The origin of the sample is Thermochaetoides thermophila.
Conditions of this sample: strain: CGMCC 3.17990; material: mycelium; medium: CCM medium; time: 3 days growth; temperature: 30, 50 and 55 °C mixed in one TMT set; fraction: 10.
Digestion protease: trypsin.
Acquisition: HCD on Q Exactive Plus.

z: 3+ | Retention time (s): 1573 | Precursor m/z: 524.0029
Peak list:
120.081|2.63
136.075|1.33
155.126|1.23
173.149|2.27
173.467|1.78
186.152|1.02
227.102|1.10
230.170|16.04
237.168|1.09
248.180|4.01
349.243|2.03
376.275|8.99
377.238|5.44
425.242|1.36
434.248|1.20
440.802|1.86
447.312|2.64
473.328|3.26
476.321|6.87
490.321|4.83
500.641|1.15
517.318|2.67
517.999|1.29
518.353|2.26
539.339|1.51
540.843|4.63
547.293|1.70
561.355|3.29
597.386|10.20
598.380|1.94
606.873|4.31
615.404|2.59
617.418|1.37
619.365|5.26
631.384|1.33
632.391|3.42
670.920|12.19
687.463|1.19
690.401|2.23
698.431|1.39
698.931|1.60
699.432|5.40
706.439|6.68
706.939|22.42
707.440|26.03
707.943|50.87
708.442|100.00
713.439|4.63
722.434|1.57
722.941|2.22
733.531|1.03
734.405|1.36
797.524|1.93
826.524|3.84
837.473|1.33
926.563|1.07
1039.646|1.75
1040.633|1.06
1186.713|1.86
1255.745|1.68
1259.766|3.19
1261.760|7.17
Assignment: (tmt)-FLEAFK(tmt)K(tmt) (0.99)
Mods: a TMT 6/10/11-plex tag on the N-terminus, a TMT 6/10/11-plex tag on K6 and a TMT 6/10/11-plex tag on K7; Elemental formula: C68[13C]12H127N12[15N]3O16; Intensity explained: 19%; Bonds covered: 6 of 6; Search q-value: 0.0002; Source protein: aldehyde dehydrogenase (NAD(+)) (CTHT_0006570, G0RYG1); Measured neutral mass: 1568.987 Da
Fragment assignments: 230.170 -> whole tag, 597.386 -> y6++, 376.275 -> y1, 476.321 -> y4++, 377.238 -> b1, 619.365 -> b3, 490.321 -> b2, 540.843 -> y5++, 120.081 -> immonium F, 690.401 -> b4, 349.243 -> a1, 440.802 -> y3++, 837.473 -> b5, 517.999 -> parent-H2O+++, 733.531 -> y2